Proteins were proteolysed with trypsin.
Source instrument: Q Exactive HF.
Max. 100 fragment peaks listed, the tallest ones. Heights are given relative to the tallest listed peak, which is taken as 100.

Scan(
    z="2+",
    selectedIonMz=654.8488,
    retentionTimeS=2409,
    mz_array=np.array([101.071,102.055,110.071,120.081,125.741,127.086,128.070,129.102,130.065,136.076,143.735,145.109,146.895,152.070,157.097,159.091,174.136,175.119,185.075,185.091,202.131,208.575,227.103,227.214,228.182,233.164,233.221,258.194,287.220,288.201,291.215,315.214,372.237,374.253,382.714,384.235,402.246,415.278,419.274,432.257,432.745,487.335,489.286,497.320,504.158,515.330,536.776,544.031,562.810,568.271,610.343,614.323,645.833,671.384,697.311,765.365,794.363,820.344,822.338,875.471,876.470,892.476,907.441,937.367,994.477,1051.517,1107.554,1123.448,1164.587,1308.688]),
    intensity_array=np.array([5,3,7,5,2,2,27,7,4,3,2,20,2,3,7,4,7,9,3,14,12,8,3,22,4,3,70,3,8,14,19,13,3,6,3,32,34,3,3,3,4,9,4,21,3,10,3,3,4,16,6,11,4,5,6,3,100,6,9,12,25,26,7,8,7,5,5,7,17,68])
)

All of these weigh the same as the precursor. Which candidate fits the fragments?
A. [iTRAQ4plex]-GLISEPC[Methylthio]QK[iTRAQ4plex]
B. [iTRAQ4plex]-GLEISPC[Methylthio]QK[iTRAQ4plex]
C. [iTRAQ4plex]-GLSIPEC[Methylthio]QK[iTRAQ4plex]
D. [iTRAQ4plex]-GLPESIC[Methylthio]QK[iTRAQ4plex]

Result: C, [iTRAQ4plex]-GLSIPEC[Methylthio]QK[iTRAQ4plex]. Matches among the b and y ions: 9 for A, 7 for B, 12 for C and 7 for D.

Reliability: confident, 99%
What each peak is:
101.07	immonium Q
102.06	immonium E
145.11	intact tag
174.14	a(1)
202.13	b(1)
287.22	a(2)
291.22	y(1)
315.21	b(2)
374.25	a(3)
384.24	b(3)-H2O
402.25	b(3)
419.27	y(2)
487.34	a(4)
497.32	b(4)-H2O
504.16	internal-PEC[Methylthio]Q
515.33	b(4)
568.27	y(3)
645.83	p-H2O++
697.31	y(4)
794.36	y(5)
907.44	y(6)
994.48	y(7)
1107.55	y(8)
1308.69	p